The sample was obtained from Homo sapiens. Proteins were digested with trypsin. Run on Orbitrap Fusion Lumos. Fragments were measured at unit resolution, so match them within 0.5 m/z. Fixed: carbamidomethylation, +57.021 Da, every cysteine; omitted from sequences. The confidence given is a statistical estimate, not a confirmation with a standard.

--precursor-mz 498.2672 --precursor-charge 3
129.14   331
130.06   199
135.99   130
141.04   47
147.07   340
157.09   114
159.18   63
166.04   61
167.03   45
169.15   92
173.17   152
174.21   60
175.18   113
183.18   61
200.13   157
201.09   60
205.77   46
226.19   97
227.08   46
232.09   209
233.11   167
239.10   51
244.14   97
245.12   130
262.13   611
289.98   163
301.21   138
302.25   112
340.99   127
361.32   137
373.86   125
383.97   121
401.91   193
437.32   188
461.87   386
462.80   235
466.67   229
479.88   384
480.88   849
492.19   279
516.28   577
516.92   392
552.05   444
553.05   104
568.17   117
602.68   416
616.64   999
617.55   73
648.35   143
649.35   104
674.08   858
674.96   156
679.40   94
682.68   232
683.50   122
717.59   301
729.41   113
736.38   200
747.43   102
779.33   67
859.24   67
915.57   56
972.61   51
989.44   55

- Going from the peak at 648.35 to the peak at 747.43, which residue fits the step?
  That is a gap of 99.08, so it matches valine (V) (residue mass 99.07).

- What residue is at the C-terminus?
  K (lysine).

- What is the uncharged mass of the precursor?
  Applying (m/z − 1.00728) × 3 yields 1491.780 Da.

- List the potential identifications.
  RPRPAPAVGEAEDK (prob. 99%)

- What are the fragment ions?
  a1 or y1-H2O (129.14) | y1 (147.07) | b3^2+ (205.77) | a2 (226.19) | y2-H2O (244.14) | y2 (262.13) | b5^2+ (289.98) | b7^2+ (373.86) | b10^2+ (516.28) | b11^2+ (552.05) | b12^2+ (616.64) | y6 (648.35) | b13^2+ (674.08) | y7 (747.43) | y9 (915.57)

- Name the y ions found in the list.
  y1, y2, y6, y7 and y9.